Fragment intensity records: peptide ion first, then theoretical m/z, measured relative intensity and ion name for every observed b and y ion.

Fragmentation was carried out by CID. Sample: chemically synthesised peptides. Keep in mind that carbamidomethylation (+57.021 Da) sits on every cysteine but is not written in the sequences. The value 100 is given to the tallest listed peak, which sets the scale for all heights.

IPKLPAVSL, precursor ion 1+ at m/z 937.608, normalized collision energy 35
<peaks>
318.202  1 <y(3)>
339.239  4 <b(3)>
452.323  25 <b(4)>
486.292  43 <y(5)>
549.376  1 <b(5)>
599.376  16 <y(6)>
620.413  8 <b(6)>
719.481  100 <b(7)>
727.471  36 <y(7)>
806.513  28 <b(8)>
824.524  14 <y(8)>
</peaks>

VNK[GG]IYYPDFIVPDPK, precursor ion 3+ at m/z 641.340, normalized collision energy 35
<peaks>
214.119  5 <b(2)>
244.166  58 <y(2)>
278.160  2 <y(5)^2+>
359.193  3 <y(3)>
408.237  8 <y(7)^2+>
448.237  9 <b(6)^2+>
456.245  72 <y(4)>
496.764  4 <b(7)^2+>
514.277  98 <y(9)^2+>
554.277  9 <b(8)^2+>
555.314  75 <y(5)>
569.341  18 <b(4)>
595.808  37 <y(10)^2+>
627.811  17 <b(9)^2+>
668.398  48 <y(6)>
677.340  17 <y(11)^2+>
684.353  27 <b(10)^2+>
732.404  40 <b(5)>
733.882  37 <y(12)^2+>
733.888  42 <b(11)^2+>
782.414  5 <b(12)^2+>
815.466  20 <y(7)>
839.927  13 <b(13)^2+>
854.951  76 <y(13)^2+>
895.467  100 <b(6)>
911.972  6 <y(14)^2+>
930.493  12 <y(8)>
992.520  1 <b(7)>
1027.546  29 <y(9)>
1107.547  8 <b(8)>
1190.609  3 <y(10)>
1254.615  4 <b(9)>
1353.672  1 <y(11)>
1367.699  3 <b(10)>
1466.757  5 <y(12)>
</peaks>

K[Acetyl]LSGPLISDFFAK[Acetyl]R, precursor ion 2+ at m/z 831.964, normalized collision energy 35
<peaks>
284.197  9 <b(2)>
345.224  5 <y(2)>
371.229  9 <b(3)>
416.262  9 <y(3)>
428.250  3 <b(4)>
525.303  1 <b(5)>
563.330  12 <y(4)>
618.343  4 <y(10)^2+>
638.387  8 <b(6)>
646.854  3 <y(11)^2+>
690.370  12 <y(12)^2+>
710.398  20 <y(5)>
746.912  2 <y(13)^2+>
751.471  30 <b(7)>
825.425  8 <y(6)>
838.503  1 <b(8)>
912.457  100 <y(7)>
953.530  7 <b(9)>
1025.542  23 <y(8)>
1100.599  4 <b(10)>
1138.625  3 <y(9)>
1235.678  29 <y(10)>
1247.667  4 <b(11)>
1292.700  26 <y(11)>
1318.704  3 <b(12)>
1379.732  52 <y(12)>
1488.810  7 <b(13)>
1492.816  1 <y(13)>
</peaks>

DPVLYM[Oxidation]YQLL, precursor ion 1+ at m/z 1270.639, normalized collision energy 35
<peaks>
588.303  2 <b(5)>
683.343  2 <y(5)>
735.338  9 <b(6)>
846.407  5 <y(6)>
898.401  17 <b(7)>
959.491  4 <y(7)>
1026.460  34 <b(8)>
1058.559  1 <y(8)>
1139.544  100 <b(9)>
1155.612  1 <y(9)>
</peaks>

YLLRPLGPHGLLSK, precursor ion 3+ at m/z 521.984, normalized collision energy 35
<peaks>
234.145  4 <y(2)>
277.155  10 <b(2)>
327.700  2 <y(6)^2+>
347.229  2 <y(3)>
376.227  6 <y(7)^2+>
404.737  6 <y(8)^2+>
407.253  2 <b(7)^2+>
455.779  4 <b(8)^2+>
460.313  2 <y(4)>
509.806  25 <y(10)^2+>
517.334  8 <y(5)>
546.340  3 <b(4)>
552.819  18 <b(10)^2+>
587.856  17 <y(11)^2+>
609.361  32 <b(11)^2+>
643.393  4 <b(5)>
644.398  100 <y(12)^2+>
654.393  7 <y(6)>
665.903  31 <b(12)^2+>
700.940  53 <y(13)^2+>
709.419  31 <b(13)^2+>
751.446  2 <y(7)>
756.477  7 <b(6)>
808.468  2 <y(8)>
813.498  13 <b(7)>
910.551  2 <b(8)>
1018.604  3 <y(10)>
</peaks>

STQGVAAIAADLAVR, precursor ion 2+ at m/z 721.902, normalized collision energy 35
<peaks>
274.187  16 <y(2)>
345.224  14 <y(3)>
374.167  4 <b(4)>
458.309  29 <y(4)>
473.235  17 <b(5)>
544.273  11 <b(6)>
573.336  46 <y(5)>
615.310  20 <b(7)>
627.862  24 <y(13)^2+>
644.373  84 <y(6)>
678.386  2 <y(14)^2+>
715.410  47 <y(7)>
728.394  7 <b(8)>
799.431  41 <b(9)>
828.494  59 <y(8)>
870.468  26 <b(10)>
899.531  53 <y(9)>
970.568  100 <y(10)>
985.495  10 <b(11)>
1069.636  6 <y(11)>
1098.579  14 <b(12)>
1126.658  15 <y(12)>
1169.616  27 <b(13)>
1268.684  15 <b(14)>
</peaks>